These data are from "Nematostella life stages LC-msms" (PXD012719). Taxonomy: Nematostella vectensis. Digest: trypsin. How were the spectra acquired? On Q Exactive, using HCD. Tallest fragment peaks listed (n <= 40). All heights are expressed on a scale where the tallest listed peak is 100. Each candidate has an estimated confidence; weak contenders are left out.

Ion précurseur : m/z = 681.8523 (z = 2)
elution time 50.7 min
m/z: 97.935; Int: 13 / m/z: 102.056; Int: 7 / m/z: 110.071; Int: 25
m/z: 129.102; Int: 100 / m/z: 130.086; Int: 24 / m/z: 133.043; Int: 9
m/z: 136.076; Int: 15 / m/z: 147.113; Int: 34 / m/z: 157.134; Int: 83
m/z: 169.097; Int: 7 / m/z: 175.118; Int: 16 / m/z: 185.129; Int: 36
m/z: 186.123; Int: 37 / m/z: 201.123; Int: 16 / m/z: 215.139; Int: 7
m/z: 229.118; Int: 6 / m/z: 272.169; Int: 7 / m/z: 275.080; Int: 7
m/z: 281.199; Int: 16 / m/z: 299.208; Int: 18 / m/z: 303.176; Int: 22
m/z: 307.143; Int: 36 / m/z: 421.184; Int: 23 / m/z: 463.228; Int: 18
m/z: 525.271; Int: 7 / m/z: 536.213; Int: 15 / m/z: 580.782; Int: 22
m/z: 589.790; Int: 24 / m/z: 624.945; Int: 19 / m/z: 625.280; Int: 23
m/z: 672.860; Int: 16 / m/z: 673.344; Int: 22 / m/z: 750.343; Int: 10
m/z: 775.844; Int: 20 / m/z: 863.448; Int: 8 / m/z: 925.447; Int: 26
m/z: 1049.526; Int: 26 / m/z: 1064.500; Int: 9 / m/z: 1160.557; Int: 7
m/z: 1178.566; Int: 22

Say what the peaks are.
129.102 = y1-H2O, 186.123 = b2, 307.143 = y2, 147.113 = y1, 130.086 = y1-NH3, 421.184 = y3, 580.782 = y10-NH3++, 673.344 = prec-NH3++, 299.208 = b3, 281.199 = b3-H2O, 536.213 = y4, 750.343 = y6, 1064.500 = y9, 133.043 = Imm-C(cam), 169.097 = b2-NH3, 1160.557 = y10-NH3

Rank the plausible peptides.
GKINSITLDNC[+57.0215]K (90%)